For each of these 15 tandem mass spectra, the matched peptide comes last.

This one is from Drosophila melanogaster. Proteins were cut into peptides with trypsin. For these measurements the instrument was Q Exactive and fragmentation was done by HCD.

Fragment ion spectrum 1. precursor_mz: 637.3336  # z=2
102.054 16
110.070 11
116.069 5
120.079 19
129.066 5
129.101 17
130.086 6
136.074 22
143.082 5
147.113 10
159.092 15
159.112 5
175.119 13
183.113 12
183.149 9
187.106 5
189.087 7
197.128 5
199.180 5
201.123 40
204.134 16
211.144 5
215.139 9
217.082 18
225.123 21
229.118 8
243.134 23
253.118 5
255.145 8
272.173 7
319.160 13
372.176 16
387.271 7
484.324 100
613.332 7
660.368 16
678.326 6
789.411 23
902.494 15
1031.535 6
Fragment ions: y1 175.119 | y3 387.271 | y6 660.368 | y7 789.411 | y8 902.494 | y9 1031.535 | b2 243.134 | b3 372.176 | b2-H2O 225.123 | a1 102.054 | a2 215.139
Likeliest peptide: (ac)-SIEIESADVIR
Reliability: 99%
Other contenders: none found
Modifications: acetylation on the N-terminus

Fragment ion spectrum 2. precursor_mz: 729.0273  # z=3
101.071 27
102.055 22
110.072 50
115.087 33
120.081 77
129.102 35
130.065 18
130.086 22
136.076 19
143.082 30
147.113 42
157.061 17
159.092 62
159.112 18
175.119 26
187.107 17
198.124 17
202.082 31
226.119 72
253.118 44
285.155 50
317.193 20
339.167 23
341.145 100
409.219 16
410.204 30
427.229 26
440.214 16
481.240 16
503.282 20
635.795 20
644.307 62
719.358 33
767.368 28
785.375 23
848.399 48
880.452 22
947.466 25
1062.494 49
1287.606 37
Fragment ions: y1 147.113 | y4 503.282 | y6 719.358 | y7 848.399 | y8 947.466 | y9 1062.494 | y11 1287.606 | y11++ 644.307 | b5 427.229 | b9 785.375 | y1-H2O 129.102 | y1-NH3 130.086 | y11-NH3++ 635.795 | b5-H2O 409.219 | b5-NH3 410.204 | b6-NH3 481.240 | b9-H2O 767.368 | b10-H2O 880.452 | a1 101.071 | int. PQ-CO 198.124 | int. PQ 226.119 | int. PQD 341.145 | int. PQDV 440.214 | imm E 102.055
Likeliest peptide: QAGLGATEGLPQDVETDEQVK
Reliability: 90%
Other contenders: none found
Modifications: none

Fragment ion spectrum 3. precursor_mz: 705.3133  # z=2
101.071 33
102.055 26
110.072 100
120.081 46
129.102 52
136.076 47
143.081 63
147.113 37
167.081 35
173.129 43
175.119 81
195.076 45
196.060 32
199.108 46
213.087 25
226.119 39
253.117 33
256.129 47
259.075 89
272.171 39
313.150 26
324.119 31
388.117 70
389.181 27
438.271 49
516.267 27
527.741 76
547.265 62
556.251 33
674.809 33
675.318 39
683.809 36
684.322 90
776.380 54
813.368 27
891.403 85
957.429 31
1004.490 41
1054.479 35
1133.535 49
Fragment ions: y1 175.119 | y6 776.380 | y7 891.403 | y8 1004.490 | y9 1133.535 | b2-CH4SO 213.087 | b2-H2O 259.075 | b3-H2O 388.117 | a1 102.055
Likeliest peptide: EM(ox)ELDTEELER
Reliability: 90%
Other contenders: none found
Modifications: oxidation on M2

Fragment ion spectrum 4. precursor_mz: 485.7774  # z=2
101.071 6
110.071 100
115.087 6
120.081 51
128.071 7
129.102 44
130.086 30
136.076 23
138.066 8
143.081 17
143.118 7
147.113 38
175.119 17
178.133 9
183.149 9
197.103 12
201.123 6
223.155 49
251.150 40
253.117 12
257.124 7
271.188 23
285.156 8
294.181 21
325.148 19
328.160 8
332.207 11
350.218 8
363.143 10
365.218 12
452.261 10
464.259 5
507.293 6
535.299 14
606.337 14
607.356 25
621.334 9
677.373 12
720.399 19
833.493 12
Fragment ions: y1 147.113 | y2 294.181 | y3 365.218 | y5 507.293 | y6 621.334 | y7 720.399 | y8 833.493 | b2 251.150 | b3 350.218 | b4 464.259 | b5 535.299 | b6 606.337 | b7 677.373 | y1-H2O 129.102 | y1-NH3 130.086 | b3-H2O 332.207 | a2 223.155 | int. AA-CO 115.087 | int. AA 143.081 | int. NAA 257.124 | int. VNA 285.156 | int. NAAA 328.160 | imm H 110.071 | imm F 120.081
Likeliest peptide: HLVNAAAFK
Reliability: 99%
Other contenders: none found
Modifications: none

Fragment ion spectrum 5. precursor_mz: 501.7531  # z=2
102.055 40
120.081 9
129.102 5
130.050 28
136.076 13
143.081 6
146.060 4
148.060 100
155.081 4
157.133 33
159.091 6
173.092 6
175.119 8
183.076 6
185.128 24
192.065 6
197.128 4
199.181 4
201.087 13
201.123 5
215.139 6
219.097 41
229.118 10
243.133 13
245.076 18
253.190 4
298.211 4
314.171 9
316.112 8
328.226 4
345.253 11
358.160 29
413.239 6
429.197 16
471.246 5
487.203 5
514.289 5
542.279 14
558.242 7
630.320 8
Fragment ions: y1 148.060 | y2 219.097 | b2 185.128 | b3 298.211 | b4 413.239 | b5 542.279 | y1-H2O 130.050 | y2-H2O 201.087 | a2 157.133 | a5 514.289 | int. ID-CO 201.123 | int. EI-CO 215.139 | int. ID 229.118 | int. EI 243.133 | int. DE 245.076 | int. IEA 314.171 | int. IDE 358.160 | int. LIDE 471.246 | int. DEIE 487.203 | imm E 102.055
Likeliest peptide: ALIDEIEAE
Reliability: 99%
Other contenders: none found
Modifications: none

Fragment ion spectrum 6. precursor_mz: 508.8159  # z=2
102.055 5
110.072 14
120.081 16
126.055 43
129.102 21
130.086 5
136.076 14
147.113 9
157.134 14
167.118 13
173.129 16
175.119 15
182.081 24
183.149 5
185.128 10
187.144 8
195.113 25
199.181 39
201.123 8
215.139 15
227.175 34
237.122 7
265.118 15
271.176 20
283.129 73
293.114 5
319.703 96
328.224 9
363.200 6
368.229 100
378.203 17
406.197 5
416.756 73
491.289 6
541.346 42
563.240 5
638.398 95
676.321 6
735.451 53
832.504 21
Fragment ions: y1 175.119 | y5 541.346 | y5++ 271.176 | y6 638.398 | y6++ 319.703 | y7 735.451 | y7++ 368.229 | y8 832.504 | y8++ 416.756 | b2 185.128 | b2-H2O 167.118 | a2 157.134 | int. PP 195.113 | int. APPP 363.200
Likeliest peptide: LAPPPPIVGR
Reliability: 99%
Other contenders: none found
Modifications: none

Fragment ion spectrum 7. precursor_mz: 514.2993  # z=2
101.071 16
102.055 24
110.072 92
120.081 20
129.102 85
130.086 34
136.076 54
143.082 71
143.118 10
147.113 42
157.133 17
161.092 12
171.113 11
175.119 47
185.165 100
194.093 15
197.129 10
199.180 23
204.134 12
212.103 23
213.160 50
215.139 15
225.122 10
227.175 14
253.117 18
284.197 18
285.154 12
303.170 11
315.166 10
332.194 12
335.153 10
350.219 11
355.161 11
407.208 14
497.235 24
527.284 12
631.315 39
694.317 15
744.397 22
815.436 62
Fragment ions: y1 147.113 | y2 204.134 | y3 332.194 | y6 631.315 | y7 744.397 | y8 815.436 | b2 213.160 | b3 284.197 | y1-H2O 129.102 | y1-NH3 130.086 | y3-NH3 315.166 | a2 185.165 | int. LGN 285.154 | imm Q 101.071
Likeliest peptide: VIALGNQQGK
Reliability: 99%
Other contenders: none found
Modifications: none

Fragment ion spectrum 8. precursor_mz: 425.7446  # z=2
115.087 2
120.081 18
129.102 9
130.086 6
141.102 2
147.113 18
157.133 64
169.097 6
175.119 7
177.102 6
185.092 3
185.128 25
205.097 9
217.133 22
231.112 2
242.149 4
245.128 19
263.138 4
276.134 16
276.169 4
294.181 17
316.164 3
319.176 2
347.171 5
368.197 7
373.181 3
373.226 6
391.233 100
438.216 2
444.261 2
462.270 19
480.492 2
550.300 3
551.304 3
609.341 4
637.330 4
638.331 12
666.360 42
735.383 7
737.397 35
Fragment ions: y1 147.113 | y2 294.181 | y3 391.233 | y4 462.270 | y5 609.341 | y6 666.360 | y7 737.397 | b2 185.128 | b3 242.149 | y1-H2O 129.102 | y1-NH3 130.086 | y2-H2O 276.169 | y4-H2O 444.261 | a2 157.133 | int. AP-CO 141.102 | int. AP 169.097 | int. GF-CO 177.102 | int. GF 205.097 | int. PF-CO 217.133 | int. PF 245.128 | int. AGF 276.134 | int. FAP 316.164 | int. AGFA 347.171 | imm F 120.081
Likeliest peptide: LAGFAPFK
Reliability: 99%
Other contenders: none found
Modifications: none

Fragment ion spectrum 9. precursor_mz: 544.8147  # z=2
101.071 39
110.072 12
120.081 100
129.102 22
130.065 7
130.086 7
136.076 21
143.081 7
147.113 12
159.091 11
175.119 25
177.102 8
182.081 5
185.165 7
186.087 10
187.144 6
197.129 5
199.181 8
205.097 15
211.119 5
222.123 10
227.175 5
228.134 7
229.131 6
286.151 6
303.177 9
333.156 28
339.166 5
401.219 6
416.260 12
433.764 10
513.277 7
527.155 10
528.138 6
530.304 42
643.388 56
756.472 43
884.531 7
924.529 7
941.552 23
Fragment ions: y1 175.119 | y2 303.177 | y3 416.260 | y4 530.304 | y5 643.388 | y6 756.472 | y7 884.531 | y8 941.552 | b2 205.097 | b3 333.156 | y2-NH3 286.151 | y4-NH3 513.277 | y8-NH3 924.529 | a2 177.102 | int. GQ 186.087 | int. LL-CO 199.181 | int. LL 227.175 | int. LN 228.134 | imm Q 101.071 | imm F 120.081
Likeliest peptide: FGQLLNLQR
Reliability: 99%
Other contenders: none found
Modifications: none

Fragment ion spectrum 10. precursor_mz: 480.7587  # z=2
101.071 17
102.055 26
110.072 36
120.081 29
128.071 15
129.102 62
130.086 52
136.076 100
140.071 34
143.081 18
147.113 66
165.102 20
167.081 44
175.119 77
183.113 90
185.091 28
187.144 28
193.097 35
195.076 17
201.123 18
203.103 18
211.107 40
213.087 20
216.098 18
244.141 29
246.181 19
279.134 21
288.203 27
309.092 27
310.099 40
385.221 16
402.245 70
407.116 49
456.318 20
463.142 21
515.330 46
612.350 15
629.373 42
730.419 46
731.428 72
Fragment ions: y1 175.119 | y2 288.203 | y3 402.245 | y4 515.330 | y5 629.373 | y6 730.419 | y3-NH3 385.221 | y5-NH3 612.350 | b2-H2O 213.087 | a1 102.055 | a2 203.103
Likeliest peptide: ETTNINLR
Reliability: 99%
Other contenders: none found
Modifications: none

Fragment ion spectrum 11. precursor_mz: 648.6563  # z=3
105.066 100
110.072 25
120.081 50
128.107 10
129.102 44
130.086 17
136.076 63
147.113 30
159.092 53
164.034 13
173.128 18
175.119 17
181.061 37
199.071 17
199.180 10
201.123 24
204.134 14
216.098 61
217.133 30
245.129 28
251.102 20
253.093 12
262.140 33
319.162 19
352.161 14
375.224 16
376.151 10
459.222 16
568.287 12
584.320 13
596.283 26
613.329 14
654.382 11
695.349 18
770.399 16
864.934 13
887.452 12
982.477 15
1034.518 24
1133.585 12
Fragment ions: y1 147.113 | y2 262.140 | y3 375.224 | y7 887.452 | y8 1034.518 | y9 1133.585 | y14++ 864.934 | b2 216.098 | y1-H2O 129.102 | y1-NH3 130.086 | b2-NH3 199.071 | int. VDH 352.161 | int. PFVD 459.222 | int. PFVDH 596.283 | int. PFVDHV 695.349 | imm H 110.072 | imm F 120.081 | imm Y 136.076
Likeliest peptide: SQPFVDHVFTFTYLDK
Reliability: 90%
Other contenders: none found
Modifications: none

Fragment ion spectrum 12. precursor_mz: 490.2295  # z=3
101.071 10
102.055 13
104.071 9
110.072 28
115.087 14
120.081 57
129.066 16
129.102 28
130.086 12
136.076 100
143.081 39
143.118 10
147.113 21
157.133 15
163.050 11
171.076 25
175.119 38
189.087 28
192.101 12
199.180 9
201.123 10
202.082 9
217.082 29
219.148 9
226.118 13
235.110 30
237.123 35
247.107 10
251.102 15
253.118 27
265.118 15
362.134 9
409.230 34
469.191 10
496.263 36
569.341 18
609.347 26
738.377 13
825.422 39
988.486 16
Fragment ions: y1 175.119 | y3 409.230 | y4 496.263 | y5 609.347 | y7 825.422 | y8 988.486 | b2 217.082 | b3-H2O 362.134 | a2 189.087 | int. LS 201.123 | int. YT-CO 237.123 | int. YT-H2O 247.107 | int. YS 251.102 | int. YT 265.118 | imm E 102.055 | imm H 110.072 | imm Y 136.076
Likeliest peptide: TDYTYSELSPHR
Reliability: 99%
Other contenders: none found
Modifications: none

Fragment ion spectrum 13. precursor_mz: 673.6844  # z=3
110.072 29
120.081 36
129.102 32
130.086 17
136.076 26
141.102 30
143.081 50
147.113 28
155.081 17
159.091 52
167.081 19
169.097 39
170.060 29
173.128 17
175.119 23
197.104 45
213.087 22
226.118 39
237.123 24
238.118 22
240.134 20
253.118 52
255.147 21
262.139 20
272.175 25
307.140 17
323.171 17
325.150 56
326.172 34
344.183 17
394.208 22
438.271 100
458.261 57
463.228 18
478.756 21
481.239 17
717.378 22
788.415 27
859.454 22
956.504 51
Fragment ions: y1 147.113 | y2 262.139 | y4 458.261 | y7 717.378 | y8 788.415 | y9 859.454 | y10 956.504 | y10++ 478.756 | b3 344.183 | y1-H2O 129.102 | y1-NH3 130.086 | b2-H2O 213.087 | b3-H2O 326.172 | int. APG 226.118 | int. APA 240.134 | int. PAPG 323.171 | int. PAPGA 394.208 | int. PGAPSA 481.239
Likeliest peptide: ETLAPAPGAPSAPAAASTPVDK
Reliability: 90%
Other contenders: none found
Modifications: none

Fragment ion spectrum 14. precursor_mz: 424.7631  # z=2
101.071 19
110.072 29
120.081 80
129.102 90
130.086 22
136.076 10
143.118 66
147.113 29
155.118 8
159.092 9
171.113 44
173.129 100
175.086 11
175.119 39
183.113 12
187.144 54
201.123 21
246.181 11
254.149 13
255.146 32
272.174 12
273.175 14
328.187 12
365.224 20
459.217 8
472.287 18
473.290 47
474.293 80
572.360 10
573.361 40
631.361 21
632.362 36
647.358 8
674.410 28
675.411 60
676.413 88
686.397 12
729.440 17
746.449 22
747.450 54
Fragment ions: y1 147.113 | y2 246.181 | y5 573.361 | y1-H2O 129.102 | y1-NH3 130.086 | imm F 120.081
Likeliest peptide: FKIDVVK
Reliability: 90%
Other contenders: none found
Modifications: none

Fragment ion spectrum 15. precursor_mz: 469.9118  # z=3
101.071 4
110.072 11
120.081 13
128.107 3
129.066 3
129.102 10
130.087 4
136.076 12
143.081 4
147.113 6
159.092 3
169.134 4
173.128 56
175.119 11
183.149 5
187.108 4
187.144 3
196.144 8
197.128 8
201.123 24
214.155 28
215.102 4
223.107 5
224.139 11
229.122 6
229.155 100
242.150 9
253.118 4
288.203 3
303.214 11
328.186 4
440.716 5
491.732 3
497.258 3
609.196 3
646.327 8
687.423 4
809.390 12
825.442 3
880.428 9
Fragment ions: y1 175.119 | y2 303.214 | y5 646.327 | y6 809.390 | y7 880.428 | y7++ 440.716 | y8++ 497.258 | b2 201.123 | a2 173.128 | int. LVD 328.186 | imm Y 136.076
Likeliest peptide: SLVDLAYNNDKR
Reliability: 99%
Other contenders: none found
Modifications: none